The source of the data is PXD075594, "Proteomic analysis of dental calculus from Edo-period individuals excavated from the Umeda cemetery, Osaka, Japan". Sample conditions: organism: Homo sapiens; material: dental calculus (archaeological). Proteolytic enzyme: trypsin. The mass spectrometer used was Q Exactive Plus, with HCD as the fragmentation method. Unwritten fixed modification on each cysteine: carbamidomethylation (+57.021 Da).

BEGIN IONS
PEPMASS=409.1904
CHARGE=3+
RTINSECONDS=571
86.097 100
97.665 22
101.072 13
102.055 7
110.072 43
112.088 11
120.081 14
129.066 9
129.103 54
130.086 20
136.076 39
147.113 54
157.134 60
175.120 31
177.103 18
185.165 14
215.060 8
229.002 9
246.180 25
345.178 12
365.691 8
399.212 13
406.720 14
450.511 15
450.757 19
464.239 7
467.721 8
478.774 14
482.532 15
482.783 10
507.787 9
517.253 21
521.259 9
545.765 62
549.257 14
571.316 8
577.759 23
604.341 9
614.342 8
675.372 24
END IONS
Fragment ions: y1 +R 175.120, y3 +SH 399.212, y7++ 467.721, y8++ +Y 549.257, y9++ +G 577.759, b2 +AG 129.066, y8-CH4SO++ 517.253, y9-CH4SO++ 545.765, a2 101.072, immonium H 110.072, immonium R-NH3 112.088, immonium Y 136.076
Shortlist:
* AGYRTMM[Oxidation]SHR - 0.60
* AGYRTM[Oxidation]MSHR - 0.40
Same sequence; the site is what is uncertain.
Precursor neutral mass: 1224.549 Da